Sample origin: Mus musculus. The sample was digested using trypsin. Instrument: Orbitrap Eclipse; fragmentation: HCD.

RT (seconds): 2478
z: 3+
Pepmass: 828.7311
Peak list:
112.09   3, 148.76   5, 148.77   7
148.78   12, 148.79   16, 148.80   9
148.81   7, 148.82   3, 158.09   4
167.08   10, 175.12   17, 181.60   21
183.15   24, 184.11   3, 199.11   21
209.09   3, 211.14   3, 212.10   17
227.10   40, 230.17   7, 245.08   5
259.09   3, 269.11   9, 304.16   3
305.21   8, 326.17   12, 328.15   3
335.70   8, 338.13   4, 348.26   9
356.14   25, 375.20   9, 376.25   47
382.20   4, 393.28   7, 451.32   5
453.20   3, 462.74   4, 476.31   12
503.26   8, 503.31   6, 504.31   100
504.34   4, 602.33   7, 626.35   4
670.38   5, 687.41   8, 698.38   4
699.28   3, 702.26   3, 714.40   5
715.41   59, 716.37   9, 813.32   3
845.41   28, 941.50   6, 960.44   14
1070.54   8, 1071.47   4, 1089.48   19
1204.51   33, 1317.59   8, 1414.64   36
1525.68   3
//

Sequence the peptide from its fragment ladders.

The 3+ precursor ion, m/z 828.7311, has neutral mass 2483.171 Da.

y ladder from the C-terminus, baseline water + proton = 19.018:
y1 175.12: +156.10 = R
y2 304.16: +129.04 = E
y3 375.20: +71.04 = A
y4 503.26: +128.06 = Q
y5 602.33: +99.07 = V
y6 716.37: +114.04 = N
y7 845.41: +129.04 = E
y8 960.44: +115.03 = D
y9 1089.48: +129.04 = E
y10 1204.51: +115.03 = D
y11 1317.59: +113.08 = L/I
y12 1414.64: +97.05 = P
From: last y ion; to: whole peptide (MH+); difference: 1069.54 = a gap, not read here

Reading from the N-terminal end, the b series starts at a proton (1.007):
b1 376.25: +375.24 = A with the terminal +304.21
b2 504.31: +128.06 = Q
b4 715.41: +211.10 = a gap (could be N + P, in either order)
b6 941.50: +226.09 = a gap (could be E + P, in either order)
b7 1070.54: +129.04 = E

Reading, N- to C-terminus: (+304.21)-AQ<gap 211.10><gap 226.09>EPLDEDENVQAER (unresolved stretches are given as masses). Each L may be isoleucine.

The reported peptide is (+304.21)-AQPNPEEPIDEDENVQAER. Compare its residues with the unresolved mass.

The gap of 211.10 is PN, calculated 211.096.
The gap of 226.09 is PE, calculated 226.095.
Total: 2483.174 Da calculated, 2483.171 Da from the precursor.

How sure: 99%
Peaks accounted for: imm(R-NH3) 112.09, y1-NH3 158.09, y1 175.12, internal PI-CO 183.15, internal PN-CO 184.11, internal PE-CO 199.11, internal PE-H2O 209.09, internal PI 211.14, internal PN 212.10, internal PE 227.10, internal DE 245.08, internal EE 259.09, y2 304.16, whole tag 305.21, internal PID 326.17, internal PEE-H2O 338.13, a1 348.26, internal PEE 356.14, y3 375.20, b1 376.25, internal PEEP 453.20, a2 476.31, y4 503.26, b2 504.31, y5 602.33, a4 687.41, b4-NH3 698.38, internal PIDEDE 699.28, b4 715.41, y6 716.37, y7 845.41, b6 941.50, y8 960.44, b7 1070.54, y9-H2O 1071.47, y9 1089.48, y10 1204.51, y11 1317.59, y12 1414.64, y13-H2O 1525.68